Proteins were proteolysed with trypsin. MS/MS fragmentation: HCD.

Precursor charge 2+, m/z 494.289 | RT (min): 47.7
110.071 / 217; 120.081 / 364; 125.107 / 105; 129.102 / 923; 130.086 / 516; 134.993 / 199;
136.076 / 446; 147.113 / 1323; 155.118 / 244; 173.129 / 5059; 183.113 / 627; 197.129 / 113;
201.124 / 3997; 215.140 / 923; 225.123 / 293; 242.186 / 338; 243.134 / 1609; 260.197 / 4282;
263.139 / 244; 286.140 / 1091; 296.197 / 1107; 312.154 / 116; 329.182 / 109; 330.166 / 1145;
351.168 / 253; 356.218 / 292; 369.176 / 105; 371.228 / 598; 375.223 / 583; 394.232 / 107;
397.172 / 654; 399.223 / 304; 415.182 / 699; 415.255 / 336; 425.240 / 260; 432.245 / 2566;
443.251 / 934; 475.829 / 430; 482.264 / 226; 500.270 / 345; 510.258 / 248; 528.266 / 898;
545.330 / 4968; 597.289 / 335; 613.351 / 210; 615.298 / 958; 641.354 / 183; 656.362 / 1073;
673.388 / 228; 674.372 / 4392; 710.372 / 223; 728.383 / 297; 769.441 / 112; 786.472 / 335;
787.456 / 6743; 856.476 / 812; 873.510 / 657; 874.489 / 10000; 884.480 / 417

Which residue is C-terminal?
K, that is, lysine.

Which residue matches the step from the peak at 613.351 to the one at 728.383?
Observed 115.032, residue mass 115.027, matched to aspartate (D).

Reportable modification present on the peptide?
Reportable modification: yes; deamidation on Q4.

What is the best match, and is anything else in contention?
ISLQ[Deamidated]IGDIK
Match probability: 99%
Alternatives: none in contention

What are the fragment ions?
ion	m/z
y1	147.113
y2	260.197
y3	375.223
y4	432.245
y5	545.330
y6	674.372
y7	787.456
y7++	394.232
y8	874.489
b2	201.124
b4	443.251
b6	613.351
b7	728.383
y1-H2O	129.102
y1-NH3	130.086
y2-H2O	242.186
y6-H2O	656.362
y7-H2O	769.441
y8-H2O	856.476
b2-H2O	183.113
b3-H2O	296.197
b4-H2O	425.240
b7-H2O	710.372
a2	173.129
a4	415.255
internal LQ[Deamidated]-CO	215.140
internal LQ[Deamidated]	243.134
internal IGD	286.140
internal SLQ[Deamidated]-H2O	312.154
internal SLQ[Deamidated]	330.166
internal LQ[Deamidated]I	356.218
internal IGDI	399.223
internal Q[Deamidated]IGD	415.182

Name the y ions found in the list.
y1, y2, y3, y4, y5, y6, y7 and y8.